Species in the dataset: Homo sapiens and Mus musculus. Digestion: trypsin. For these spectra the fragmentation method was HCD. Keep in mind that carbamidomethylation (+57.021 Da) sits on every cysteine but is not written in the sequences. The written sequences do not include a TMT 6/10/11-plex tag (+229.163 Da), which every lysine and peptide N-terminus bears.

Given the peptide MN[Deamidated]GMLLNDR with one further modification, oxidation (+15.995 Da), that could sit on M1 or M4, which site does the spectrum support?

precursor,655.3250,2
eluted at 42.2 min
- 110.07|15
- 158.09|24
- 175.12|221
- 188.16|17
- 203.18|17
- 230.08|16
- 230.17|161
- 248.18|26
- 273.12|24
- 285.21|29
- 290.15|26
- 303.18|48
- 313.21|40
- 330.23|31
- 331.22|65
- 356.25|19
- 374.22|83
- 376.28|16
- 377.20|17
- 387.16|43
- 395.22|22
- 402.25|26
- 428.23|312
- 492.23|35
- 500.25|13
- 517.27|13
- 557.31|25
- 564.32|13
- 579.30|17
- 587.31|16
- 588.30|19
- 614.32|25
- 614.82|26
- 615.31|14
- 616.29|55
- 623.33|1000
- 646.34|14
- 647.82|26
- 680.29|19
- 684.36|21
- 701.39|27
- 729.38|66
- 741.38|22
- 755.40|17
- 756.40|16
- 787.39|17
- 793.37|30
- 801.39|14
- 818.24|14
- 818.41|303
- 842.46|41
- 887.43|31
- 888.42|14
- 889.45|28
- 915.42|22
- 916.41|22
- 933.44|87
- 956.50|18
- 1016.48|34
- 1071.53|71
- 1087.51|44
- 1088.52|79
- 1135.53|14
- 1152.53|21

Site assignment: M1 (M[Oxidation]N[Deamidated]GMLLNDR). Fits M1, not M4: b2 at 492.23, y7 at 818.41 and y8 at 933.44.

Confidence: high, 99%
Annotated peaks:
158.09  y1-NH3
175.12  y1
230.17  tag ion
273.12  y2-NH3
290.15  y2
377.20  b1
387.16  y3-NH3
428.23  b2-CH4SO
492.23  b2
500.25  y4-NH3
517.27  y4
616.29  b4-CH4SO
623.33  p-CH4SO++
680.29  b4
729.38  b5-CH4SO
793.37  b5
801.39  y7-NH3
818.41  y7
842.46  b6-CH4SO
915.42  y8-H2O
916.41  y8-NH3
933.44  y8
956.50  b7-CH4SO
1071.53  b8-CH4SO
1135.53  b8